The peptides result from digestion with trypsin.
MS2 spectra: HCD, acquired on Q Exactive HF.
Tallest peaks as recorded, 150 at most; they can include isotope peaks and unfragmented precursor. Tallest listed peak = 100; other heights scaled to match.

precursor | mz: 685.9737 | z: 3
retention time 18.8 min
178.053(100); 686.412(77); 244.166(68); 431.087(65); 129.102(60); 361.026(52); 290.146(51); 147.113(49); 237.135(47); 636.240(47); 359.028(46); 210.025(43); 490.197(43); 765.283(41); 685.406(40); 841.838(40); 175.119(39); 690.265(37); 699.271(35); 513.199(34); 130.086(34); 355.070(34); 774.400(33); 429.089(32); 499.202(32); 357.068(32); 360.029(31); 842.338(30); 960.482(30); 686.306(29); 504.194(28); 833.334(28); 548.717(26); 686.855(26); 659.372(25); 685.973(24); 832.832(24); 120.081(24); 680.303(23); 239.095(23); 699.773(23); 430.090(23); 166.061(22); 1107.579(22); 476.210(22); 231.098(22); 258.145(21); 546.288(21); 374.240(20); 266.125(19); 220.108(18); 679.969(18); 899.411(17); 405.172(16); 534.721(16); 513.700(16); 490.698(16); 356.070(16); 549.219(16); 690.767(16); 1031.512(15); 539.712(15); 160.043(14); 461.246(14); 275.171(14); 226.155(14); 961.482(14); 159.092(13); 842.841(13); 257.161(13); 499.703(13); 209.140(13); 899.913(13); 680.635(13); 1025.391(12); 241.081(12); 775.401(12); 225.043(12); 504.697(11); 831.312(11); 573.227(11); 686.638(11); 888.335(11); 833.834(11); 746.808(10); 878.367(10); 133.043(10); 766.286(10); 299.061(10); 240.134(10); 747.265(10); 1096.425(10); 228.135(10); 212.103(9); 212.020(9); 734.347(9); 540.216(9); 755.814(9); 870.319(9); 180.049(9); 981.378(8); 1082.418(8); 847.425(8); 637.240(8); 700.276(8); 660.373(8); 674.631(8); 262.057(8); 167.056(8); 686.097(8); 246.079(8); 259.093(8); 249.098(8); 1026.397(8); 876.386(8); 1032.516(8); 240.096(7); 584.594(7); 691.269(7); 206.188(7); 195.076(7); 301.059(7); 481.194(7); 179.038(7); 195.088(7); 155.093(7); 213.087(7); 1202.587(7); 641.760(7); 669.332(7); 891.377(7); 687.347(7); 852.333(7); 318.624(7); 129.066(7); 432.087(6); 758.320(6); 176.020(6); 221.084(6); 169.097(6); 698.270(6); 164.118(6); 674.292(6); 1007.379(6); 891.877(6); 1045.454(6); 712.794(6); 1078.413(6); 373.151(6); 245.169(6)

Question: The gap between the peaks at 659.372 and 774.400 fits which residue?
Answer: That is a gap of 115.028, so it matches aspartate (D) (residue mass 115.027).

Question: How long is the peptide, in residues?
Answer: 18 amino acid residues.

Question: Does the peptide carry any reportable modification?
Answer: Modifications to report: none.

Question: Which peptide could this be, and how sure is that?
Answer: EEGEDRDGHAWDIGDVQK
Certainty: 99%

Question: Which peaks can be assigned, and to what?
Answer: {"129.102": "y1-H2O", "130.086": "y1-NH3", "147.113": "y1", "159.092": "imm W", "231.098": "a2", "241.081": "b2-H2O", "257.161": "y2-H2O", "258.145": "y2-NH3", "259.093": "b2", "266.125": "internal GHA", "275.171": "y2", "373.151": "internal AWD", "374.240": "y3", "504.194": "b9-H2O++", "504.697": "b9-H2O++ isotope", "513.199": "b9++", "513.700": "b9++ isotope", "539.712": "b10-H2O++", "540.216": "b10-H2O++ isotope", "546.288": "y5", "548.717": "b10++", "549.219": "b10++ isotope", "641.760": "b11++", "659.372": "y6", "660.373": "y6 isotope", "679.969": "precursor-H2O+++", "680.303": "precursor-H2O+++ isotope", "680.635": "precursor-H2O+++ 2nd isotope", "685.973": "precursor+++", "686.306": "precursor+++ isotope", "686.638": "precursor+++ 2nd isotope", "690.265": "b12-H2O++", "690.767": "b12-H2O++ isotope", "691.269": "b12-H2O++ 2nd isotope", "698.270": "b6-H2O", "699.271": "b12++", "699.773": "b12++ isotope", "700.276": "b12++ 2nd isotope", "746.808": "b13-H2O++", "755.814": "b13++", "774.400": "y7", "775.401": "y7 isotope", "831.312": "b7", "832.832": "b15-H2O++", "833.334": "b15-H2O++ isotope", "833.834": "b15-H2O++ 2nd isotope", "841.838": "b15++", "842.338": "b15++ isotope", "842.841": "b15++ 2nd isotope", "870.319": "b8-H2O", "888.335": "b8", "891.377": "b16++", "891.877": "b16++ isotope", "899.411": "y16++", "899.913": "y16++ isotope", "960.482": "y8", "961.482": "y8 isotope", "1007.379": "b9-H2O", "1025.391": "b9", "1026.397": "b9 isotope", "1031.512": "y9", "1032.516": "y9 isotope", "1078.413": "b10-H2O", "1096.425": "b10"}

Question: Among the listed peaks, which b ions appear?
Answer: b2, b7, b8, b9, b10, b11, b12, b13, b15 and b16.